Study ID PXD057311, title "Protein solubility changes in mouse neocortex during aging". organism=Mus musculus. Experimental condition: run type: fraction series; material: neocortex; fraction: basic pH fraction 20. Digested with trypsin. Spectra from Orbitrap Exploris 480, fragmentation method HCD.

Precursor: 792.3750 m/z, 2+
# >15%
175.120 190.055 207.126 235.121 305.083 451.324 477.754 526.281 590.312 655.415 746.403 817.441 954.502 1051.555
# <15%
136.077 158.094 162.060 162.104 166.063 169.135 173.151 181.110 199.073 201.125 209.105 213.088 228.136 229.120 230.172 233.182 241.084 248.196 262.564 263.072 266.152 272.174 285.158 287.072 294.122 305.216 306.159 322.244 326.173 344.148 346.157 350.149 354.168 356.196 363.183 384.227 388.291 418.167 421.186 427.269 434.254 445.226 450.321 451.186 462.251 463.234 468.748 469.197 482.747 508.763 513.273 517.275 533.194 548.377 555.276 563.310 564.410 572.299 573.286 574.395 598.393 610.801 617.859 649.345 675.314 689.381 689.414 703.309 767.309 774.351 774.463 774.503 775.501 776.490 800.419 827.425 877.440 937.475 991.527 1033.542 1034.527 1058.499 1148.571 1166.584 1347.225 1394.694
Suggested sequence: (ac)-M(ox)DLDPHAGVQVGMR (prob. 99%)
PTMs: acetylation on the N-terminus and oxidation on M1
Precursor error: +7.7 ppm
Intensity explained: 79%
Bond coverage: 13 of 13
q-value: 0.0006
Species: Mus musculus
Measured neutral mass: 1582.735 Da
Residues whose order the peaks leave open: none
Interpreted peaks: 175.120 y(1), 306.159 y(2), 363.183 y(3), 462.251 y(4), 590.312 y(5), 689.381 y(6), 746.403 y(7), 817.441 y(8), 954.502 y(9), 477.754 y(9)++, 1051.555 y(10), 526.281 y(10)++, 1166.584 y(11), 1394.694 y(13), 190.055 b(1), 305.083 b(2), 418.167 b(3), 533.194 b(4), 767.309 b(6), 158.094 y(1)-NH3, 346.157 y(3)-NH3, 445.226 y(4)-NH3, 573.286 y(5)-NH3, 800.419 y(8)-NH3, 937.475 y(9)-NH3, 1034.527 y(10)-NH3, 1148.571 y(11)-H2O, 241.084 b(2)-CH4SO, 287.072 b(2)-H2O, 354.168 b(3)-CH4SO, 469.197 b(4)-CH4SO, 703.309 b(6)-CH4SO, 774.351 b(7)-CH4SO, 1058.499 b(10)-CH4SO, 162.060 a(1), 181.110 internal HA-CO, 201.125 internal DL-CO, 207.126 internal PH-CO, 209.105 internal HA, 213.088 internal DP, 228.136 internal VQ, 229.120 internal DL, 235.121 internal PH, 285.158 internal GVQ, 326.173 internal LDP, 344.148 internal DLD, 350.149 internal DPH, 356.196 internal AGVQ, 384.227 internal GVQV, 421.186 internal DPHA, 463.234 internal LDPH